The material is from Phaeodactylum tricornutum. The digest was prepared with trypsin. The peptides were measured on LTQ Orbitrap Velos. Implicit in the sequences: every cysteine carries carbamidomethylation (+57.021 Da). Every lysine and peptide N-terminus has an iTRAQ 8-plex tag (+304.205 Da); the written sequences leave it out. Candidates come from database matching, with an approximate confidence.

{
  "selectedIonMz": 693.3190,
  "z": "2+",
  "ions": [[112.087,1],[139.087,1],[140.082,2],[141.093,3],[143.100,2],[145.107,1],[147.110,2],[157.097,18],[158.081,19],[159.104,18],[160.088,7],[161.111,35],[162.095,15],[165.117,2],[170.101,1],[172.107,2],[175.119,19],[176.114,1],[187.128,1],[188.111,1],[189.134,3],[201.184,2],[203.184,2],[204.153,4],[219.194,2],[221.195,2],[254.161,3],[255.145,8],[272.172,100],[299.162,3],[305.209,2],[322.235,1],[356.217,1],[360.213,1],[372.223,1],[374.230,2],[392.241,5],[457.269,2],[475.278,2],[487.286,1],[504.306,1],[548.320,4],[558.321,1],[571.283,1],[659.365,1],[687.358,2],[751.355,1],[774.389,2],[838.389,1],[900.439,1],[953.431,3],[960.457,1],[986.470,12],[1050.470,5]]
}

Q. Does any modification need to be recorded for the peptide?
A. Yes; oxidation on M2 and oxidation on M3.

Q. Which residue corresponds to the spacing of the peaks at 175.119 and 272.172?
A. A difference of 97.053 is observed; it matches proline (P), residue mass 97.053.

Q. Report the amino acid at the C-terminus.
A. R = arginine.

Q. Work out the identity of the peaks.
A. 175.119 is y1+ | 272.172 is y2+ | 571.283 is y5+ | 392.241 is b1+ | 254.161 is y2-H2O+ | 255.145 is y2-NH3+ | 475.278 is b2-CH4SO+ | 751.355 is b4-CH4SO+ | 838.389 is b5-CH4SO+ | 1050.470 is b7-CH4SO+ | 112.087 is R-NH3 immonium

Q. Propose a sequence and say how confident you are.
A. SM(ox)M(ox)ESPDPR
Certainty: confident, 98%
Could also be: none found

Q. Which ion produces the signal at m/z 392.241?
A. The identity of the m/z 392.241 peak is b1+: the first residue (S), charge 1+.